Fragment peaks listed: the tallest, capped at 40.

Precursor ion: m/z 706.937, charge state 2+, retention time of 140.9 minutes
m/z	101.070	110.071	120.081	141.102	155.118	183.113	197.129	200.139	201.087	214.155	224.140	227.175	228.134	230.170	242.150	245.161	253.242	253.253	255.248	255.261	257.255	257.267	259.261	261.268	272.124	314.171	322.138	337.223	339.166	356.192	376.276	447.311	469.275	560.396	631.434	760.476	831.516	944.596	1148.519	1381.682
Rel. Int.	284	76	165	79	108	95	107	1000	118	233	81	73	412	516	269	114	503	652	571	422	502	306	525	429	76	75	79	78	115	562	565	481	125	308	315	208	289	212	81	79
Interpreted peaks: 376.276 = y(1), 447.311 = y(2), 560.396 = y(3), 631.434 = y(4), 760.476 = y(5), 831.516 = y(6), 944.596 = y(7), 228.134 = b(2), 356.192 = b(3), 469.275 = b(4), 339.166 = b(3)-NH3, 200.139 = a(2), 201.087 = internal-AE, 214.155 = internal-IQ-CO, 227.175 = internal-IL, 242.150 = internal-IQ, 272.124 = internal-AEA, 314.171 = internal-LAE, 101.070 = imm. Q, 230.170 = whole tag
First choice: NIQILAEALAK(+229.16), probability 0.99
Mods: a TMT 6/10/11-plex tag on K11; Chemical formula: C61[13C]4H114N15[15N]O18; Theoretical neutral mass: 1411.8602 Da; Intensity explained: 55%; Cleavages seen: 9 of 10; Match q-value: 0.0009; Organism: Mytilus galloprovincialis

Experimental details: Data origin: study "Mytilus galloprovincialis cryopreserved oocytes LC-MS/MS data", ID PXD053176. In terms of species, the sample is from Mytilus galloprovincialis. Sample conditions: material: oocytes; multiplexed conditions: seawater control, DMSO 1.5 M, ethylene glycol 1.5 M, each cryoprotectant with flash freezing or monitored slow freezing; fraction: 5. Enzyme: trypsin. For these measurements the instrument was LTQ Orbitrap Elite.